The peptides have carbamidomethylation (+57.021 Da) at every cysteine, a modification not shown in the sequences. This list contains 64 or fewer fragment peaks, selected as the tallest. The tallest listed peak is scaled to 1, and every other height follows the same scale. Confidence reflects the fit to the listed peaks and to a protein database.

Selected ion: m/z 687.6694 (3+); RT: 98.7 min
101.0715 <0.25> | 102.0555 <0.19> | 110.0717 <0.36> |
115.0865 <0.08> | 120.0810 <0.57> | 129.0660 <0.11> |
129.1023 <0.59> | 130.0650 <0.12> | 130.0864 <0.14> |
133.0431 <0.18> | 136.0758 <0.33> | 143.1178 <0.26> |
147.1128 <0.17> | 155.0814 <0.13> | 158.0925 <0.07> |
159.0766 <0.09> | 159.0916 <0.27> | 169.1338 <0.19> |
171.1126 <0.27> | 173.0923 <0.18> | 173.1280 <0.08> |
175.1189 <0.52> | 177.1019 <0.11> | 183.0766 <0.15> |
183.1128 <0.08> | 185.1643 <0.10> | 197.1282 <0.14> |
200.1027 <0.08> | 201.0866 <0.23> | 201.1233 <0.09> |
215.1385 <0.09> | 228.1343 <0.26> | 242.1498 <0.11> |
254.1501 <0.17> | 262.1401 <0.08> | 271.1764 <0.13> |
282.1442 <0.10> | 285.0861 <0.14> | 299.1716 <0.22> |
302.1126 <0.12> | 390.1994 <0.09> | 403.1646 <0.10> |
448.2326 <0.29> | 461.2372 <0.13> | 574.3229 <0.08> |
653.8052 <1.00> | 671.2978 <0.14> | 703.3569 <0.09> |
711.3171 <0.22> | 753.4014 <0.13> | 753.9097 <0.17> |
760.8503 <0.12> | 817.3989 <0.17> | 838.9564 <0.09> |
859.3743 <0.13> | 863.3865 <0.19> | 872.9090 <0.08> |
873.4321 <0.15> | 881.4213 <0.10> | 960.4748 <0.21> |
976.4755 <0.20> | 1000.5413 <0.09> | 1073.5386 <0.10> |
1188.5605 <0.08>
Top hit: EAVQLVN(+0.98)TREEVEDLCR (prob. 99%)
Matched intensity: 35%
Taxon: Homo sapiens
Measured neutral mass: 2059.986 Da
Marked peaks: 175.1189 [y1 +R], 448.2326 [y3 +LC], 653.8052 [y10^2+], 711.3171 [y11^2+ +N(+0.98)], 760.8503 [y12^2+ +V], 817.3989 [y13^2+ +L], 881.4213 [y14^2+ +Q], 201.0866 [b2 +EA], 158.0925 [y1-NH3], 872.9090 [y14-NH3^2+], 183.0766 [b2-H2O], 282.1442 [b3-H2O], 102.0555 [a1], 173.0923 [a2], 299.1716 [int(AVQ)], 101.0715 [imm. Q], 133.0431 [imm. C(cam)]

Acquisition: Sample from Homo sapiens. The sample: strain: HUVEC (primary human umbilical vein endothelial cells); material: endothelial cells; treatment: interleukin 1-beta; extract: nuclear protein fraction; method: label-free DDA, Q Exactive. Proteins were cut into peptides with trypsin. Fragment ions were generated by HCD.